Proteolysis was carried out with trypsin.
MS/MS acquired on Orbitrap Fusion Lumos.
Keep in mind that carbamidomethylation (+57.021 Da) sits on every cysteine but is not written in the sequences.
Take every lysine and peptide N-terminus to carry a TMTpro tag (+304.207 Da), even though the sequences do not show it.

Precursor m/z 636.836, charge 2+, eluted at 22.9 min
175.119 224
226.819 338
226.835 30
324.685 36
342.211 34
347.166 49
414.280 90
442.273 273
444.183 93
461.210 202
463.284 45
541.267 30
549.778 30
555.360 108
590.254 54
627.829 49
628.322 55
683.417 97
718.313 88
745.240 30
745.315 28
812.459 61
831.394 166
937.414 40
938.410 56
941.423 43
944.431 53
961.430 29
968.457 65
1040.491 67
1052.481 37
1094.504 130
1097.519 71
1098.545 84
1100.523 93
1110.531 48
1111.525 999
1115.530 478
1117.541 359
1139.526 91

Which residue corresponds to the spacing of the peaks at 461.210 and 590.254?
That is a gap of 129.044, so it matches glutamate (E) (residue mass 129.043).

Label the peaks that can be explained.
y1 at 175.119; y3 at 347.166; a1 at 414.280; b1 at 442.273; y4-NH3 at 444.183; y4 at 461.210; b7-NH3++ at 541.267; b7++ at 549.778; b2 at 555.360; y5 at 590.254; precursor-H2O++ at 627.829; precursor-NH3++ at 628.322; b3 at 683.417; y6 at 718.313; b4 at 812.459; y7 at 831.394; b7 at 1098.545

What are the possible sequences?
{"HLQENGDR": "99%"}

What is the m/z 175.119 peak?
m/z 175.119 is due to y1, that is, the last residue (R), charge 1+.